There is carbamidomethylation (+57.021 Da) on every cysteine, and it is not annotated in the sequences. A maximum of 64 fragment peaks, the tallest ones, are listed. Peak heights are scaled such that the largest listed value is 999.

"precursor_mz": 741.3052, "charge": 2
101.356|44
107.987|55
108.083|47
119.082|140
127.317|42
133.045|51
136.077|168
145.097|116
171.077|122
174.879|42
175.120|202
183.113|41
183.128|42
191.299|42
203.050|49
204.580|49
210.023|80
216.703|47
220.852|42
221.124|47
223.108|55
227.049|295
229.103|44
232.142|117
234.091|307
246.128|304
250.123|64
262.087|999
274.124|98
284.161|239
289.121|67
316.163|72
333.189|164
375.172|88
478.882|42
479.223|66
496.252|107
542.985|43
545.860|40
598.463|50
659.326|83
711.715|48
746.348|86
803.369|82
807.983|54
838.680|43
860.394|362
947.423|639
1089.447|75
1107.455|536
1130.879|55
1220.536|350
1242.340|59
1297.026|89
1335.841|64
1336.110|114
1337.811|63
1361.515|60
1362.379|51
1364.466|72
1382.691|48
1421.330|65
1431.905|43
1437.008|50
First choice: TCLCSGGSYYTGR
Reliability: firm
Monoisotopic mass: 1480.6075 Da
Bonds covered: 11 of 12
Neutral mass: 1480.596 Da
Residues whose order the peaks leave open: T1-C2
Peak annotations:
101.356|44 ?
107.987|55 ?
108.083|47 ?
119.082|140 ?
127.317|42 ?
133.045|51 imm(C(cam))
136.077|168 imm(Y)
145.097|116 ?
171.077|122 ?
174.879|42 ?
175.120|202 y1
183.113|41 ?
183.128|42 ?
191.299|42 ?
203.050|49 ?
204.580|49 ?
210.023|80 ?
216.703|47 ?
220.852|42 ?
221.124|47 ?
223.108|55 ?
227.049|295 ?
229.103|44 ?
232.142|117 y2
234.091|307 a2
246.128|304 internal CL-CO
250.123|64 ?
262.087|999 b2
274.124|98 internal CL
284.161|239 ?
289.121|67 ?
316.163|72 y3-NH3
333.189|164 y3
375.172|88 b3
478.882|42 ?
479.223|66 y4-NH3
496.252|107 y4
542.985|43 ?
545.860|40 ?
598.463|50 ?
659.326|83 y5
711.715|48 ?
746.348|86 y6
803.369|82 y7
807.983|54 ?
838.680|43 ?
860.394|362 y8
947.423|639 y9
1089.447|75 y10-H2O
1107.455|536 y10
1130.879|55 ?
1220.536|350 y11
1242.340|59 ?
1297.026|89 ?
1335.841|64 ?
1336.110|114 ?
1337.811|63 ?
1361.515|60 ?
1362.379|51 ?
1364.466|72 ?
1382.691|48 ?
1421.330|65 ?
1431.905|43 ?
1437.008|50 ?

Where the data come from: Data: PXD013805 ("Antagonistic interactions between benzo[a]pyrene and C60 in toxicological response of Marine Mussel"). Sample source (organism): Mytilus galloprovincialis. The sample: material: digestive gland. The protein sample was treated with trypsin for digestion. Note that the instrument was LTQ Orbitrap Velos.